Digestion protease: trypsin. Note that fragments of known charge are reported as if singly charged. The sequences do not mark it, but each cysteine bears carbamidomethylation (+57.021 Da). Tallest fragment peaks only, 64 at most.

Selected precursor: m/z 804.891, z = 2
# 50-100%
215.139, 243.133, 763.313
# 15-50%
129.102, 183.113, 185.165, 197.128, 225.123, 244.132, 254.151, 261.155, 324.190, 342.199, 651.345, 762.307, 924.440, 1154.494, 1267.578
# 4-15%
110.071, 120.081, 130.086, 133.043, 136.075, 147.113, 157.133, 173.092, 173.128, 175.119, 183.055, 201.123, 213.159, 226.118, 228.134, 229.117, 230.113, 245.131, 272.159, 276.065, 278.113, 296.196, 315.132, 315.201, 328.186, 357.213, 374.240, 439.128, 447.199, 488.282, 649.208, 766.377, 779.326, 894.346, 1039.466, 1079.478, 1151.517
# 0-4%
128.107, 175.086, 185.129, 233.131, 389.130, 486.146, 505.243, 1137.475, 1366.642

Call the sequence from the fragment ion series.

With m/z 804.891 and charge 2+, the precursor has a neutral mass of 1607.767 Da.

The y ladder begins at 19.018 (water plus a proton) and is read from the C-terminus:
y1 147.113: +128.095 = K
y2 261.155: +114.042 = N
y3 374.240: +113.085 = L/I
y4 488.282: +114.042 = N
y5 651.345: +163.063 = Y
y6 766.377: +115.032 = D
y8 924.440: +158.063 = possibly A + S, or G + T (order not shown)
y9 1039.466: +115.026 = D
y10 1154.494: +115.028 = D
y11 1267.578: +113.084 = L/I
y12 1366.642: +99.064 = V
Taking the last y ion from MH+ leaves 242.13 = possibly E + L/I, or K + N (order not shown)

b-ion series, N-terminus onward, starting at 1.007 (a proton):
b2 243.133: +242.126 = possibly E + L/I, or K + N (order not shown)
b3 342.199: +99.066 = V

From these steps alone: <gap 242.126>VLDD<gap 158.063>DYNLNK. Read L as L or I.

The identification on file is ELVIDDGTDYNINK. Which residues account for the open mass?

EL accounts for the 242.126 gap (calc. 242.127).
GT accounts for the 158.063 gap (calc. 158.069).
The whole peptide comes to 1607.768 Da, against 1607.767 measured.

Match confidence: 99%
Interpreted peaks:
mz,ion
129.102,y1-H2O
130.086,y1-NH3
136.075,immonium Y
147.113,y1
185.165,int. LV-CO
201.123,int. ID-CO
213.159,int. LV
215.139,a2
225.123,b2-H2O
228.134,int. NI
229.117,int. ID
243.133,b2
244.132,y2-NH3
261.155,y2
278.113,int. YN
324.190,b3-H2O
328.186,int. VID
342.199,b3
357.213,y3-NH3
374.240,y3
389.130,int. DDGT
488.282,y4
651.345,y5
766.377,y6
924.440,y8
1039.466,y9
1137.475,y10-NH3
1154.494,y10
1267.578,y11
1366.642,y12